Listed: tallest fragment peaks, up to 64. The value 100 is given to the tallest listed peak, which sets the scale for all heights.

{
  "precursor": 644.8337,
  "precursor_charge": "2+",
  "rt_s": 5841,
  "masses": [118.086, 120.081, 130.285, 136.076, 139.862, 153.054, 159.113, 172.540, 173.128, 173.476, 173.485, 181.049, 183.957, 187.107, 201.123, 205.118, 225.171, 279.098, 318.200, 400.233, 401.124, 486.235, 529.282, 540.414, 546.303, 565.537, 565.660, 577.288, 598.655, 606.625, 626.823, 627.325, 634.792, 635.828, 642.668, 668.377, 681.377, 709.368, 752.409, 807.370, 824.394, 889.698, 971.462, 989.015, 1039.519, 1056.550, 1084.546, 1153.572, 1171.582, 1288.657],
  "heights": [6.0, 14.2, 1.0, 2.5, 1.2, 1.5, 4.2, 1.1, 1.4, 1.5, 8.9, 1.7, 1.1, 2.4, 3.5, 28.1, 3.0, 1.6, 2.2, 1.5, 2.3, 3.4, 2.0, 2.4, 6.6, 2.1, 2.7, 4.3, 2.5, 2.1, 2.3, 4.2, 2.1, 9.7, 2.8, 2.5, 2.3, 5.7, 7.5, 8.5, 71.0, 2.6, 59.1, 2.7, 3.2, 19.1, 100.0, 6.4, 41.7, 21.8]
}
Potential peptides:
* RIFEYDFLSV - 99%
Explained intensity: 86%; Backbone bonds with an ion: 6 of 9; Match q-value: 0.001; From protein: Peroxisomal acyl-coenzyme A oxidase 3 (ACOX3, O15254); Location: 84-93; Organism: Homo sapiens; Neutral mass: 1287.653 Da
Assigned peaks: y1 118.09, y2 205.12, y3 318.20, b4 546.30, b5 709.37, b6 824.39, b7 971.46, b7 2+ 486.24, b8 1084.55, b9 1171.58, y2-H2O 187.11, b3-NH3 400.23, b4-NH3 529.28, b6-NH3 807.37, b9-H2O 1153.57, b9-H2O 2+ 577.29, a8 1056.55, p-H2O 2+ 635.83, p 1288.66, int LS-CO 173.13, int LS 201.12, int YD 279.10, F immonium 120.08, Y immonium 136.08

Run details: Biological source: Homo sapiens. The sample: run type: fraction series; strain: SK-N-MC expressing HLA-A*02:01; material: cells; health: Ewing sarcoma; treatment: untreated; extract: HLA class I peptides (bb7.2 immunoprecipitation); fraction: 10. The spectra come from peptides that were not subjected to protease digestion. Instrument for these spectra: Orbitrap Fusion.